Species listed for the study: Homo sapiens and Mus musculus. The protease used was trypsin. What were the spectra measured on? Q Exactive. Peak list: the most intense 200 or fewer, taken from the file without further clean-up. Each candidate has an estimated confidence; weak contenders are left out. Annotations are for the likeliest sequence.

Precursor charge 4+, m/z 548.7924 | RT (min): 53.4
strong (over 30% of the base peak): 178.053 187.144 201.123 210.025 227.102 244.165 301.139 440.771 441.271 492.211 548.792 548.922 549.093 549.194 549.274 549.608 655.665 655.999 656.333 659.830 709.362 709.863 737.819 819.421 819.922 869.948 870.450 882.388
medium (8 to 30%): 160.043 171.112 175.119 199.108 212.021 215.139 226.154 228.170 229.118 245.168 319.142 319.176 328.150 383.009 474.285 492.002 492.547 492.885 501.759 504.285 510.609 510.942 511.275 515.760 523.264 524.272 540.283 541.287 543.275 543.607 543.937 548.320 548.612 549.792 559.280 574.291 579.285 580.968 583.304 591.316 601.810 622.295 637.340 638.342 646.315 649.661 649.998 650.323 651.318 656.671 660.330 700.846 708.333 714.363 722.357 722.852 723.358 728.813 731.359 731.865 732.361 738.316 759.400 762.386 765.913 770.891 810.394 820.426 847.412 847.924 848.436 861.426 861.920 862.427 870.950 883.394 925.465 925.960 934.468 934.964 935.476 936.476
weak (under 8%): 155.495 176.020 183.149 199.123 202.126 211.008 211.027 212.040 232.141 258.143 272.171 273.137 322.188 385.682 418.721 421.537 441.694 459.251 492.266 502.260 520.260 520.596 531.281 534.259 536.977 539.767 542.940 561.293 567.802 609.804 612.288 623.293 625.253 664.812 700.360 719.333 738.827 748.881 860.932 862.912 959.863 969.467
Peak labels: 226.154 y2-H2O, 228.170 b2, 244.165 y2, 245.168 y2 M+1, 258.143 int(GSI), 328.150 int(PET), 492.002 y18++++, 504.285 y4, 548.792 precursor++++, 574.291 y5-NH3, 591.316 y5, 650.323 b18+++, 655.665 y18+++, 655.999 y18+++ M+1, 656.333 y18+++ M+2, 656.671 y18+++ M+3, 722.357 y13++, 762.386 y14-NH3++, 770.891 y14++, 819.421 y15++, 819.922 y15++ M+1, 820.426 y15++ M+2, 848.436 y8, 860.932 y16-H2O++, 861.426 y16-NH3++, 869.948 y16++, 870.450 y16++ M+1, 870.950 y16++ M+2, 925.465 y17-H2O++, 925.960 y17-H2O++ M+1, 934.468 y17++, 934.964 y17++ M+1, 935.476 y9, 936.476 y9 M+1
Suggested sequence: VKPETPPRQSHSGSISPYPK (secure)
PTMs: none; Calculated monoisotopic mass: 2191.1386 Da; Mass error: +0.9 ppm; Share of listed intensity explained: 30%; Backbone bonds with an ion: 11 of 19; Source protein: Serine/arginine repetitive matrix protein 2 (SRRM2, Q9UQ35); Location: 979-998; Taxon: Homo sapiens; Observed mass: 2191.140 Da